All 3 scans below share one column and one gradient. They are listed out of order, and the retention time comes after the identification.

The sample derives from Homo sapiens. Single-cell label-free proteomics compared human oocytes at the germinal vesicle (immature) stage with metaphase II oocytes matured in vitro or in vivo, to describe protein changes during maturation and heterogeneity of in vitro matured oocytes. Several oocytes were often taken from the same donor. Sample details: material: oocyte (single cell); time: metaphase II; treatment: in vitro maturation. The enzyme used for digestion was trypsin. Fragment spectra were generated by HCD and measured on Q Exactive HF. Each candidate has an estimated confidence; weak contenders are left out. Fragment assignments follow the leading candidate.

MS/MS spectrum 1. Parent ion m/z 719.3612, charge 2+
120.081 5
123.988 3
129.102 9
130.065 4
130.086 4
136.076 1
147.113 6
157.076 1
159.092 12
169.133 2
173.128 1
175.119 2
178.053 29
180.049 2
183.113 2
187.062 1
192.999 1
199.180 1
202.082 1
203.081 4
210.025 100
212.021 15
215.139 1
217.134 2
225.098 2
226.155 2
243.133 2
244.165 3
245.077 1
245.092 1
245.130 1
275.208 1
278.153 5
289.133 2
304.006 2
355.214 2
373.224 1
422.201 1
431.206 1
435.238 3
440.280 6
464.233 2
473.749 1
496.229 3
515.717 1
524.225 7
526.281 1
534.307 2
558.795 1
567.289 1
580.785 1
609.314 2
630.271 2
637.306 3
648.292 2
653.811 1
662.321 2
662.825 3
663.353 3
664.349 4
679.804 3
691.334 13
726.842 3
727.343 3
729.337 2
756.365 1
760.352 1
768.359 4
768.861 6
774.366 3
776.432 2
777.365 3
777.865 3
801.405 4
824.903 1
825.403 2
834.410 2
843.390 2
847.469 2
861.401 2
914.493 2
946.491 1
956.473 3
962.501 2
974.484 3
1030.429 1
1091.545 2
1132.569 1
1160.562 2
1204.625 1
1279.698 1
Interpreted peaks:
ion	m/z
y1 +K	147.113
y2 +M	278.153
y3 +W	464.233
y5 +SL	664.349
y6 +H	801.405
y7 +I	914.493
y8^2+ +H	526.281
b5	524.225
b6 +I	637.306
b7 +H	774.366
b8 +S	861.401
b8^2+	431.206
b9 +L	974.484
b10 +W	1160.562
b10^2+	580.785
y1-H2O	129.102
y1-NH3	130.086
b8-H2O	843.390
b8-H2O^2+	422.201
b9-H2O	956.473
a5	496.229
a6	609.314
a9	946.491
a10	1132.569
F immonium	120.081
W immonium	159.092
Sequences that fit: {"[-17.0265]-QAGFHIHSLWMK": "high, 99%"}
RT (min): 43.3

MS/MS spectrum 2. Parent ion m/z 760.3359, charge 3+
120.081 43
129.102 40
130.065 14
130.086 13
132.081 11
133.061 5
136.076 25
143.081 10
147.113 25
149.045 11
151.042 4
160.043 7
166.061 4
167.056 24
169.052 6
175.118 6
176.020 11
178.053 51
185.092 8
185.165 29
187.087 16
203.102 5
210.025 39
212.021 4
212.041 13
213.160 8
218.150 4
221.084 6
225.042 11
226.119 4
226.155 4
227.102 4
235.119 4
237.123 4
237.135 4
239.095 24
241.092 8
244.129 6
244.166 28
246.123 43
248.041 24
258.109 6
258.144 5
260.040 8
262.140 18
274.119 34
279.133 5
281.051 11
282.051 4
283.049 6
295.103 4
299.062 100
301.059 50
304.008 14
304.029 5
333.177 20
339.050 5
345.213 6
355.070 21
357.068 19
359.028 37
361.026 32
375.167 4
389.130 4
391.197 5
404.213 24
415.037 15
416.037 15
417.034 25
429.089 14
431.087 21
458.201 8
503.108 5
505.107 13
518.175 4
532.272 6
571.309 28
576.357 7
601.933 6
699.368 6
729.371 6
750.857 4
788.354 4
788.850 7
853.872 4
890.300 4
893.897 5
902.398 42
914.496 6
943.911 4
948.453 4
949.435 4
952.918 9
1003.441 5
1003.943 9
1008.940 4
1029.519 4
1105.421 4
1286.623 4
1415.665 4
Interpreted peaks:
ion	m/z
y1 +K	147.113
y2 +P	244.166
y3 +T	345.213
y5 +PE	571.309
y6 +Q	699.368
y8 +SK	914.496
y9 +D	1029.519
y11 +EQ	1286.623
y12 +E	1415.665
y13^2+ +C[+57.0215]	788.354
y14^2+ +M	853.872
y15^2+ +P	902.398
y16^2+ +T	952.918
y17^2+ +T	1003.441
b2 +SW	274.119
b3 +T	375.167
y1-H2O	129.102
y1-NH3	130.086
y2-H2O	226.155
y16-H2O^2+	943.911
b4-H2O	458.201
a2	246.123
internal PMC[+57.0215]	389.130
internal PMC[+57.0215]E	518.175
y13^2+ iso1	788.850
y17^2+ iso1	1003.943
Sequences that fit: {"SWTTPMC[+57.0215]EEQDSKQPETPK": "high, 99%"}
RT (min): 21.1

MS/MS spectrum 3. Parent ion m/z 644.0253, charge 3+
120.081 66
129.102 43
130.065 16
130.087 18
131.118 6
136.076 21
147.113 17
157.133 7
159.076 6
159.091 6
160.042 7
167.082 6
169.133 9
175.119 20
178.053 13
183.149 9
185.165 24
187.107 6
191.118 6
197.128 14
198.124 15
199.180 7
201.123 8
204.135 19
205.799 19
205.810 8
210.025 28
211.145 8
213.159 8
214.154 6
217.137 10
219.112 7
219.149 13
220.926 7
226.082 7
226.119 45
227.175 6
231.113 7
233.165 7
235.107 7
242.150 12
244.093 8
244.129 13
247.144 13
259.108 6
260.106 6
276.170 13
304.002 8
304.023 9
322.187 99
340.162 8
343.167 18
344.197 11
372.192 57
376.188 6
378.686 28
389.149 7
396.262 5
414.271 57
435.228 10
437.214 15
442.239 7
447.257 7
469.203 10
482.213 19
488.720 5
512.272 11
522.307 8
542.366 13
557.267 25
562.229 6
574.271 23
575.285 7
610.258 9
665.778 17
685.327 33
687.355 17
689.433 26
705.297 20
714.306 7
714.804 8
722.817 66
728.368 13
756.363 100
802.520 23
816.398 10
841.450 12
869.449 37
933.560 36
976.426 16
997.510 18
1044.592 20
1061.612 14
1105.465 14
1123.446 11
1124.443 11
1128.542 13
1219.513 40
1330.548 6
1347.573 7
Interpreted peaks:
ion	m/z
y1 +K	147.113
y2 +G	204.135
y4 +PL	414.271
y5 +K	542.366
y6 +F	689.433
y7 +L	802.520
y8 +M	933.560
y9 +Q	1061.612
b4	442.239
b5 +D	557.267
b6 +Q	685.327
b6^2+	343.167
b7 +A	756.363
b7^2+	378.686
b8 +L	869.449
b8^2+	435.228
b9 +Q	997.510
b10 +M	1128.542
y1-H2O	129.102
y1-NH3	130.087
y2-NH3	187.107
y4-H2O	396.262
y9-NH3	1044.592
a7	728.368
a8	841.450
F immonium	120.081
Sequences that fit: {"RDVADQALQMLFKPLGK": "high, 99%"}
RT (min): 65.6